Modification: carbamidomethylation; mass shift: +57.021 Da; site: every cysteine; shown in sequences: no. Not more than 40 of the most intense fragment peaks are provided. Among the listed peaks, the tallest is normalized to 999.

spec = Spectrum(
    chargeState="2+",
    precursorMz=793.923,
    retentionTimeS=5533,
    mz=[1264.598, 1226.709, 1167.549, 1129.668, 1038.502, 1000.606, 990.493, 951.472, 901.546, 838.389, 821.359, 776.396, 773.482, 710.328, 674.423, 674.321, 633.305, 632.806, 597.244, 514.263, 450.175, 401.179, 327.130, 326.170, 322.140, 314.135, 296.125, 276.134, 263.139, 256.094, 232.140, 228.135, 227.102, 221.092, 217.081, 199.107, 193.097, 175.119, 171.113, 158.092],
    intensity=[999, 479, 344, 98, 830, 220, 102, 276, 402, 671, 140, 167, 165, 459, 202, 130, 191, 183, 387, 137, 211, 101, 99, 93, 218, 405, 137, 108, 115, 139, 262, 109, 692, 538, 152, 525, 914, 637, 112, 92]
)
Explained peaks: y1 +R at 175.119, y6 at 674.423, y7 +V at 773.482, y8 +Q at 901.546, y9 +V at 1000.606, y10 +E at 1129.668, y11 +P at 1226.709, b2 +DT at 217.081, y1-NH3 at 158.092, b3-H2O at 256.094, internal-SPE-H2O at 296.125, internal-SPE at 314.135, internal-PEV at 326.170
Top candidate: DTGSPEVQVALLTTR
Assignment confidence: near certain
Other candidates: none in contention
PTMs: none; Theoretical neutral mass: 1585.8312 Da; Share of listed intensity explained: 26%; Protein: Small ribosomal subunit protein uS15 (rpsO, Q1LPW9); Peptide ends: one end was not made by the enzyme; Order not shown by the fragments: D1-T2, G3-S4, A10-T14

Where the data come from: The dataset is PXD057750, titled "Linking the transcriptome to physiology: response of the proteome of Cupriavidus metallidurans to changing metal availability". The sample material stems from Cupriavidus metallidurans CH34. Recorded for this sample: medium: Tris-buffered mineral salt medium with sodium gluconate. For digestion, trypsin was used. MS2 spectra: HCD, acquired on Orbitrap Exploris 480.